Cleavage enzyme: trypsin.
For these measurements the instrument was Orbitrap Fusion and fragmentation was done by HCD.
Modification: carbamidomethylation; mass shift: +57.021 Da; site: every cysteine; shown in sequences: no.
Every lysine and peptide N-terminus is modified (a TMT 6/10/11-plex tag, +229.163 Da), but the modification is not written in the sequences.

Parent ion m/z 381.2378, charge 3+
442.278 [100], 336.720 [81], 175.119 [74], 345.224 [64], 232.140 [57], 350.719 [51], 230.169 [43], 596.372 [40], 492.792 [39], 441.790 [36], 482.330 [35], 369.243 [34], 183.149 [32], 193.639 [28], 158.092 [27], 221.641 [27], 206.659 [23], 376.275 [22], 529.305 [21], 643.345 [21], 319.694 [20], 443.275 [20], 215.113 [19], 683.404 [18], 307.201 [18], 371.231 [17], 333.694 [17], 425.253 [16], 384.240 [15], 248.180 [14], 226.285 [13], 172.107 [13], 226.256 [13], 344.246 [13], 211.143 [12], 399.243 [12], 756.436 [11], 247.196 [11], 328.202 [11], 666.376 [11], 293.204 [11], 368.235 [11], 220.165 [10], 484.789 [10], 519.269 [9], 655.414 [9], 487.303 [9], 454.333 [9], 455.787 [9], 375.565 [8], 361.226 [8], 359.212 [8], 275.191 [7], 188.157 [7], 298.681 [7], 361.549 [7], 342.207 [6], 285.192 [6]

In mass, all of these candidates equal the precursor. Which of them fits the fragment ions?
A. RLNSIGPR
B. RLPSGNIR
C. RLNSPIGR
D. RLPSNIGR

C

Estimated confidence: 0.99
Assigned peaks: 175.119 [y1+] | 232.140 [y2+] | 345.224 [y3+] | 442.278 [y4+] | 221.641 [y4++] | 529.305 [y5+] | 643.345 [y6+] | 756.436 [y7+] | 193.639 [b1++] | 307.201 [b3++] | 350.719 [b4++] | 399.243 [b5++] | 455.787 [b6++] | 158.092 [y1-NH3+] | 215.113 [y2-NH3+] | 328.202 [y3-NH3+] | 425.253 [y4-NH3+] | 482.330 [b2-NH3+] | 596.372 [b3-NH3+] | 683.404 [b4-NH3+] | 342.207 [b4-NH3++] | 375.565 [p-NH3+++] | 183.149 [int PI-CO] | 211.143 [int PI] | 230.169 [intact tag]